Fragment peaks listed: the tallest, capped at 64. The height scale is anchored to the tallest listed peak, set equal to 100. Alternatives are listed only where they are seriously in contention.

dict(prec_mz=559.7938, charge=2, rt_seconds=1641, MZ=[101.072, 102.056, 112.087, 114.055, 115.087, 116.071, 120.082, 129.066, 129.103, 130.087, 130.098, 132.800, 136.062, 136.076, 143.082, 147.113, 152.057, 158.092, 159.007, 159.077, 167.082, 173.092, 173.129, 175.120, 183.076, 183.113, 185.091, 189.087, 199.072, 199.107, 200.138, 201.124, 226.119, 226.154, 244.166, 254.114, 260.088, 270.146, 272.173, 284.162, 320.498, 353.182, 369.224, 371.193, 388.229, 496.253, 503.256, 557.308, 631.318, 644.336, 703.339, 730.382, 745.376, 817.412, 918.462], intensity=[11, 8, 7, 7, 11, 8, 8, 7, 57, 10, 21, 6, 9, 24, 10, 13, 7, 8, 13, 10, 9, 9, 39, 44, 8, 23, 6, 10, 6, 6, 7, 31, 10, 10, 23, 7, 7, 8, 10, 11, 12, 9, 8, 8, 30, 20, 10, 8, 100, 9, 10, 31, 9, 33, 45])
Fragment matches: 175.120 y1; 388.229 y3; 503.256 y4; 631.318 y6; 730.382 y7; 817.412 y8; 918.462 y9; 201.124 b2; 158.092 y1-NH3; 183.113 b2-H2O; 284.162 b3-H2O; 371.193 b4-H2O; 173.129 a2; 101.072 internal-AG-CO; 129.066 internal-AG; 189.087 internal-TS; 112.087 imm R-NH3
Putative peptide: VTTSVAGDVNR (0.99)
Chemical formula: C45H79N15O18
Monoisotopic mass: 1117.5728 Da
Precursor mass error: +0.3 ppm
Share of listed intensity explained: 51%
Bonds covered: 7 of 10
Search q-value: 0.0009
Source protein: SMG6 protein (Smg6, Q86BS8)
Neutral mass: 1117.573 Da
Order taken from the database: V1-T2, A6-G7, V9-N10

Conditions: The sample analysed here came from Drosophila melanogaster. Enzymatic digestion was performed using trypsin. Peptides were fragmented with HCD and the spectra were recorded on Q Exactive.